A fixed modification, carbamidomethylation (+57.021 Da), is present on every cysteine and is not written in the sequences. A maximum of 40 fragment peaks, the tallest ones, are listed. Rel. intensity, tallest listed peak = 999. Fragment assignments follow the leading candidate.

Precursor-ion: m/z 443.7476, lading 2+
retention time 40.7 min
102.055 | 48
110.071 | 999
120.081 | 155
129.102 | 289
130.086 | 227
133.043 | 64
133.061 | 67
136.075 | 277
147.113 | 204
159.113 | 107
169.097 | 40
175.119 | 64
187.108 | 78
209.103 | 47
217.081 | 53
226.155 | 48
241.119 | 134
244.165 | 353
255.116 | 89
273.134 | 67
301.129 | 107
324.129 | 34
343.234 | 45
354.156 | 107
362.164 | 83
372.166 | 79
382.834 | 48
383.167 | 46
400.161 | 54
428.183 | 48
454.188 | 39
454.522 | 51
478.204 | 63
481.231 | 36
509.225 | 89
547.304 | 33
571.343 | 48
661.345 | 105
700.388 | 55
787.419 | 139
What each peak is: 147.113 y1 +K; 244.165 y2 +P; 343.234 y3 +V; 571.343 y5 +LD; 700.388 y6 +E; 787.419 y7 +S; 187.108 b2 +VS; 129.102 y1-H2O; 130.086 y1-NH3; 226.155 y2-H2O; 169.097 b2-H2O; 159.113 a2; 102.055 imm. E
Putative peptide: VSELDVPK (99%)
PTMs: none; Chemical formula: C39H67N9O14; Calculated mass: 885.4807 Da; Intensity explained: 36%; Protein: Trigger factor (tig, Q1LM61); Protein positions: 309-316; Protein's organism: Cupriavidus metallidurans; Observed mass: 885.481 Da

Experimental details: Source species: Cupriavidus metallidurans CH34. Experimental condition: medium: Tris-buffered mineral salt medium with sodium gluconate. Proteins were digested with trypsin. Spectra from Orbitrap Exploris 480, fragmentation method HCD.